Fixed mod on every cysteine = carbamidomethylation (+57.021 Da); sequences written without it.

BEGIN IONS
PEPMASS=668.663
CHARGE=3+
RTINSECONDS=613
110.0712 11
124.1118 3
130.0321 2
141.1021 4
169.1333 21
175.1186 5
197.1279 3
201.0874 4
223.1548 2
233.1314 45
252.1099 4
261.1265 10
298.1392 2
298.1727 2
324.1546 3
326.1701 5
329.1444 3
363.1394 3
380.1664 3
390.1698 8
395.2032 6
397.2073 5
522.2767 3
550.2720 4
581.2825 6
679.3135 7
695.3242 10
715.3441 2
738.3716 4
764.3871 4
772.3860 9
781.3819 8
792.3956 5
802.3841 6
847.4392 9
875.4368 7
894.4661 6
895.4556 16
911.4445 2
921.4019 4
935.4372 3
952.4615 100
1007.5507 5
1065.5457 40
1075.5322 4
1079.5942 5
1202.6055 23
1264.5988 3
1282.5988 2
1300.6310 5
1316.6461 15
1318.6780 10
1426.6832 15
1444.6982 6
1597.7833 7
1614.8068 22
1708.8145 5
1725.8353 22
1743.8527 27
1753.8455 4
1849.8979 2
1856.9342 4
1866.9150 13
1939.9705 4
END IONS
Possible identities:
#1 M[Oxidation]IEAVQNHIGSLNWGYR | 99%
PTMs: oxidation on M1
Share of listed intensity explained: 69%
Cleavages seen: 13 of 16
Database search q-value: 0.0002
Precursor neutral mass: 2002.967 Da
Order taken from the database: G10-L12, G15-Y16
Fragment assignments: H immonium 110.0712 | y1+ 175.1186 | b2-CH4SO+ 197.1279 | internal EA 201.0874 | a2+ 233.1314 | internal NH 252.1099 | b2+ 261.1265 | b3-CH4SO+ 326.1701 | internal QNH 380.1664 | b3+ 390.1698 | y3+ 395.2032 | b4-CH4SO+ 397.2073 | y4+ 581.2825 | y5+ 695.3242 | b7-CH4SO+ 738.3716 | y13++ 772.3860 | b8-CH4SO+ 875.4368 | y8-NH3+ 935.4372 | y8+ 952.4615 | y9+ 1065.5457 | y10+ 1202.6055 | y11+ 1316.6461 | y12-H2O+ 1426.6832 | y12+ 1444.6982 | y14-NH3+ 1597.7833 | y14+ 1614.8068 | y15-H2O+ 1725.8353 | y15+ 1743.8527 | y16+ 1856.9342

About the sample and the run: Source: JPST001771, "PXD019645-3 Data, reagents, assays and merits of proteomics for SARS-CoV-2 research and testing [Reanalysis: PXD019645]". Sample conditions: material: cells. Enzymatic digestion was performed using trypsin. Instrument: Orbitrap Fusion Lumos.